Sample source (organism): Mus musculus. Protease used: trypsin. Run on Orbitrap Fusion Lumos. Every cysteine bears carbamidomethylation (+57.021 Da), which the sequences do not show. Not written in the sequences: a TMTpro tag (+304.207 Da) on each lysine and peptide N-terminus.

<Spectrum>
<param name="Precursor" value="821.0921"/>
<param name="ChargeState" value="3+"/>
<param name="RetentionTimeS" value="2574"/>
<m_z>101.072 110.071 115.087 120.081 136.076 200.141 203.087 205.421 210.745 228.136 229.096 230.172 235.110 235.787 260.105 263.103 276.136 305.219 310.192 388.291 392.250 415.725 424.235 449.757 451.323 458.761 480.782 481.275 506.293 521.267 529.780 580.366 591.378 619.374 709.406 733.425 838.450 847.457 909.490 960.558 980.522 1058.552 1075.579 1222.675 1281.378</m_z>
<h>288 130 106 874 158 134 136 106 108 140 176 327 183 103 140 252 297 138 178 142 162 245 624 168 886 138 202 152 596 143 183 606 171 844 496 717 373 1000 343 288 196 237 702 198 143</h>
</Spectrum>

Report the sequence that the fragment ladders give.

The precursor's neutral mass is 2460.254 Da, given m/z 821.0921 and charge 3+.

Stepping through the y ions from the C-terminus, beginning from water plus a proton (19.018):
y1 451.323: +432.305 = K(+304.21)
y2 580.366: +129.043 = E
y3 709.406: +129.040 = E
y4 838.450: +129.044 = E
y5 909.490: +71.040 = A
y6 980.522: +71.032 = A
Spacing between the final y ion and MH+: 1480.74 = a gap (residues unknown)

b ladder (N-terminus first), start = proton (1.007):
b1 392.250: +391.243 = S with the terminal +304.21
b2 506.293: +114.043 = N
b3 619.374: +113.081 = L/I
b4 733.425: +114.051 = N
b5 847.457: +114.032 = N
b6 960.558: +113.101 = L/I
b7 1075.579: +115.021 = D

The complement of y 980.522 lies 406.17 from b 1075.579: a gap (residues unknown)

Reading, N- to C-terminus: SNLNNLD[gap 406.17]AAEEEK (unresolved stretches are given as masses). L = Leu or Ile.

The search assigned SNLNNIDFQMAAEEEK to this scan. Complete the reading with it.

406.17 = FQM (calculated 406.167)
Calculated mass 2460.245 Da; observed 2460.254 Da.

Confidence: 99%
Marked peaks: immonium Q at 101.072, immonium F at 120.081, int. NL-CO at 200.141, int. MA at 203.087, int. NL at 228.136, int. NN at 229.096, int. DF-CO at 235.110, int. DF at 263.103, int. FQ at 276.136, whole tag at 305.219, b1 at 392.250, y1 at 451.323, b2 at 506.293, y2 at 580.366, a3 at 591.378, b3 at 619.374, y3 at 709.406, b4 at 733.425, y4 at 838.450, b5 at 847.457, y5 at 909.490, b6 at 960.558, y6 at 980.522, b7-NH3 at 1058.552, b7 at 1075.579